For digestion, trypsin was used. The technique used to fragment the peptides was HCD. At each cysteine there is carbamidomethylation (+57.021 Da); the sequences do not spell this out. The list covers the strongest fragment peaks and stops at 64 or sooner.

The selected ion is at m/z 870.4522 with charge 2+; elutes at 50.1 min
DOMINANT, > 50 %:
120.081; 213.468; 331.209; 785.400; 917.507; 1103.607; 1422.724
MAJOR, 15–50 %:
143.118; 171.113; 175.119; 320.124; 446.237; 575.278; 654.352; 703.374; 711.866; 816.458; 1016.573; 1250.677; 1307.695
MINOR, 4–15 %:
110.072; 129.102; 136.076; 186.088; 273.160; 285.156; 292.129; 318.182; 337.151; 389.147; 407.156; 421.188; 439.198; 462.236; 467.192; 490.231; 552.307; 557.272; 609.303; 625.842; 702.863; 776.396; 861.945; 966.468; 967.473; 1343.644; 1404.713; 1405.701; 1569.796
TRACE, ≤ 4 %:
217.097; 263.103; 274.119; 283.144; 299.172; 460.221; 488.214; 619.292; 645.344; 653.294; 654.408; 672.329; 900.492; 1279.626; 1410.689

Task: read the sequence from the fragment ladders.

The 2+ precursor ion, m/z 870.4522, has neutral mass 1738.890 Da.

y series, C-terminal residue first, counted from water plus a proton (19.018):
y1 175.119: +156.101 = R
y? 331.209: +156.090 = possibly R, or G + V
y? 446.237: +115.028 = D
y? 575.278: +129.041 = E
y? 703.374: +128.096 = K
y? 816.458: +113.084 = L/I
y? 917.507: +101.049 = T
y? 1016.573: +99.066 = V
y? 1103.607: +87.034 = S
y? 1250.677: +147.070 = F
y? 1307.695: +57.018 = G
y? 1422.724: +115.029 = possibly D
y? 1569.796: +147.072 = F
Going from the last y ion to the whole peptide (MH+): 170.10 = possibly A + V, or G + L/I

Starting from a proton (1.007), the b series reads from the N-terminus:
b2 171.113: +170.106 = possibly A + V, or G + L/I
b3 318.182: +147.069 = F
b5 490.231: +172.049 = possibly D + G

Partial sequence: (170.106 Da)F(115.029 Da)GFSVTLKED(156.090 Da)R. Leu and Ile weigh the same, so both are written L.

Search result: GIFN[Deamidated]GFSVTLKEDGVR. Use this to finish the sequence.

GI weighs 170.106, for the gap of 170.106.
N[Deamidated] weighs 115.027, for the gap of 115.029.
GV weighs 156.090, for the gap of 156.090.
Peptide mass: 1738.889 Da (calculated).

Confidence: 0.99
Interpreted peaks: 175.119 -> y_1; 331.209 -> y_3; 446.237 -> y_4; 575.278 -> y_5; 703.374 -> y_6; 816.458 -> y_7; 917.507 -> y_8; 1016.573 -> y_9; 1103.607 -> y_10; 552.307 -> y_10++; 1250.677 -> y_11; 625.842 -> y_11++; 1307.695 -> y_12; 654.352 -> y_12++; 1422.724 -> y_13; 711.866 -> y_13++; 1569.796 -> y_14; 785.400 -> y_14++; 171.113 -> b_2; 318.182 -> b_3; 490.231 -> b_5; 557.272 -> y_5-H2O; 645.344 -> y_12-H2O++; 1404.713 -> y_13-H2O; 1405.701 -> y_13-NH3; 702.863 -> y_13-H2O++; 776.396 -> y_14-H2O++; 619.292 -> b_6-H2O; 143.118 -> a_2; 462.236 -> a_5; 861.945 -> prec-NH3++; 263.103 -> internal FN[Deamidated]; 274.119 -> internal GFS-H2O; 292.129 -> internal GFS; 320.124 -> internal FN[Deamidated]G; 407.156 -> internal N[Deamidated]GFS; 467.192 -> internal FN[Deamidated]GF; 120.081 -> imm F